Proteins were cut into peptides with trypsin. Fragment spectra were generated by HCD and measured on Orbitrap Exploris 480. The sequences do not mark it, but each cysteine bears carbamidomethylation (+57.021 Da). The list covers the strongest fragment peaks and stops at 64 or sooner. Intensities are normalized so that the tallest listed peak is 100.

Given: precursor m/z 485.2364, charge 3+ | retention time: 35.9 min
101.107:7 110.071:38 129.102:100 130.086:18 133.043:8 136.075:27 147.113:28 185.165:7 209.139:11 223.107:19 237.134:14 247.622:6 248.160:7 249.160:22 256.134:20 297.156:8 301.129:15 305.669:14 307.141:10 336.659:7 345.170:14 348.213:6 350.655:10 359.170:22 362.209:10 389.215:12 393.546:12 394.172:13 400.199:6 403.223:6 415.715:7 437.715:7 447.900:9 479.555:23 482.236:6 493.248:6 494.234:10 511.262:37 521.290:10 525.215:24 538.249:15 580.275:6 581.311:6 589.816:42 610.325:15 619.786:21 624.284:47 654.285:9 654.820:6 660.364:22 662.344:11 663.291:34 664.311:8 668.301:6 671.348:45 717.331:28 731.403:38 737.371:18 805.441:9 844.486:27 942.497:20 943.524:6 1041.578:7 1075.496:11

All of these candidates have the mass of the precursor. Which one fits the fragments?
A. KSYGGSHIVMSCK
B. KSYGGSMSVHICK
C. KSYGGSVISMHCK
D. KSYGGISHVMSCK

Chosen: A (KSYGGSHIVMSCK). Matches (b and y ions) = 17 for A, 10 for B, 10 for C and 12 for D.

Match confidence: 0.99
Annotated peaks: a1 101.11, immonium H 110.07, y1-H2O 129.10, y1-NH3 130.09, immonium C(cam) 133.04, immonium Y 136.08, y1 147.11, y2 307.14, b7-NH3^2 350.66, b7^2 359.17, y3 394.17, b8^2 415.72, y7^2 437.72, precursor-NH3^3 479.56, b5 493.25, y4 525.22, y10^2 538.25, b6 580.28, y11^2 619.79, y5 624.28, b12^2 654.29, y12^2 663.29, b7 717.33, y6 737.37, y10 1075.50